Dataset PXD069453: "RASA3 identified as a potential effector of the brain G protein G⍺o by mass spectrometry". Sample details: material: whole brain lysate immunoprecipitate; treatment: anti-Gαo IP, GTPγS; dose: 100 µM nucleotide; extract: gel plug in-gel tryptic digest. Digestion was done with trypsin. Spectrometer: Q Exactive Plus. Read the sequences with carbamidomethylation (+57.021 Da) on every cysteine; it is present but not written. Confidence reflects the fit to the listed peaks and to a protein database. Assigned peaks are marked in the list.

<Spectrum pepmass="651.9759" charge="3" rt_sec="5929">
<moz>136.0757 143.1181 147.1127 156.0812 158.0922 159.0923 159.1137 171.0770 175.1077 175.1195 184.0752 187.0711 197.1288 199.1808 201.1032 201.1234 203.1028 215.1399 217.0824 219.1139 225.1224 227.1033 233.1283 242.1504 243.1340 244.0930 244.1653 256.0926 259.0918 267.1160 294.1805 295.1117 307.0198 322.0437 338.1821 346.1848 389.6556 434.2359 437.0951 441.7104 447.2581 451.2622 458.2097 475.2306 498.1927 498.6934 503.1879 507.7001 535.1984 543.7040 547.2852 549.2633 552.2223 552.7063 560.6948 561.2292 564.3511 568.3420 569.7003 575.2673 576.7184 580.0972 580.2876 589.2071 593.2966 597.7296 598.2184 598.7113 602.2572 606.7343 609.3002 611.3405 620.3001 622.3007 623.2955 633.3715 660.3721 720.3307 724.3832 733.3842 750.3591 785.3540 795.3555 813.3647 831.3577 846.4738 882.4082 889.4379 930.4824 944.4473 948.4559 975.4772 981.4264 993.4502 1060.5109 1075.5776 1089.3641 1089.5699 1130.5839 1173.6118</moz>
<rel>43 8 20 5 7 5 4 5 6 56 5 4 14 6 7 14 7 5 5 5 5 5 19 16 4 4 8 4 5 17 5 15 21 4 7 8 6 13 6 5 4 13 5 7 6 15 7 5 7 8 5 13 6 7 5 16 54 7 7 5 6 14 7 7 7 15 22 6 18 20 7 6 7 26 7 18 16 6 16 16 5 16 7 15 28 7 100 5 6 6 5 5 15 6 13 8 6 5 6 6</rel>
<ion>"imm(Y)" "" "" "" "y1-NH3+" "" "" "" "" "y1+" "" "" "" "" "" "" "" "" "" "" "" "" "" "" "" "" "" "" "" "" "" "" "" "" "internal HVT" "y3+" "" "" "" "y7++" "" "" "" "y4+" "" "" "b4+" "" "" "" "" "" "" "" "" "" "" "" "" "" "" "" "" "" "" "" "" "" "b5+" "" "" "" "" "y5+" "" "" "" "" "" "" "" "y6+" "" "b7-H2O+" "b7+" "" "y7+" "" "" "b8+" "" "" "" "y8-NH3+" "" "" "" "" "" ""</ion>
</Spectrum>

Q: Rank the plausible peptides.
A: SDYHVTQLQPYFENGR
Match probability: 0.99

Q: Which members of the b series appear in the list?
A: b4, b5, b7 and b8.

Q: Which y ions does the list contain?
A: y1, y3, y4, y5, y6 and y7.

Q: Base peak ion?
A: m/z 882.4082 is due to y7+, that is, the last 7 residues (PYFENGR), charge 1+.